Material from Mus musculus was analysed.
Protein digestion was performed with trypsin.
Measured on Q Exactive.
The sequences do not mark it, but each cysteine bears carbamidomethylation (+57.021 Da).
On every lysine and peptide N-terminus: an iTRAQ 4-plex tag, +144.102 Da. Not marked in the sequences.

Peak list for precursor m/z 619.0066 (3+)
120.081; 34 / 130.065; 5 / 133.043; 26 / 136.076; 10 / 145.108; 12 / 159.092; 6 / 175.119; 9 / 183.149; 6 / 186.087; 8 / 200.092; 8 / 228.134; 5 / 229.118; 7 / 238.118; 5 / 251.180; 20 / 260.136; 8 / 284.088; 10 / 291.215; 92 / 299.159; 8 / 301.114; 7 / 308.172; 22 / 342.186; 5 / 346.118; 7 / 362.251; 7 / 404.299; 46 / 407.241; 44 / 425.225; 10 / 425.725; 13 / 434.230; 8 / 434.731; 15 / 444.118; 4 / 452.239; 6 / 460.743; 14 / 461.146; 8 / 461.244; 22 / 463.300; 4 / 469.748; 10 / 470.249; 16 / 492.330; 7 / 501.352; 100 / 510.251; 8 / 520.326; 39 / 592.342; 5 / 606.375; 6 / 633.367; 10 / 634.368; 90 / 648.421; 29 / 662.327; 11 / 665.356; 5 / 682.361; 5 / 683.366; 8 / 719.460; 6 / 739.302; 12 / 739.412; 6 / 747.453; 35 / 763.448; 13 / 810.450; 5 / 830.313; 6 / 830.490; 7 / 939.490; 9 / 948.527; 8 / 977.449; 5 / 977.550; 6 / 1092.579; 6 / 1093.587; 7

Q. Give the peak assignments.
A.
291.22	y1
404.30	y2
501.35	y3
251.18	y3++
648.42	y4
763.45	y5
948.53	y7
308.17	b1
407.24	b2
520.33	b3
634.37	b4
747.45	b5
492.33	a3
606.38	a4
719.46	a5
186.09	int. GQ
228.13	int. IN
301.11	int. GQD
346.12	int. CGQ
461.15	int. CGQD
120.08	immonium F
133.04	immonium C(cam)
136.08	immonium Y
145.11	tag ion

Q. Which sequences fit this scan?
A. YVINLCGQDFPLK (99%)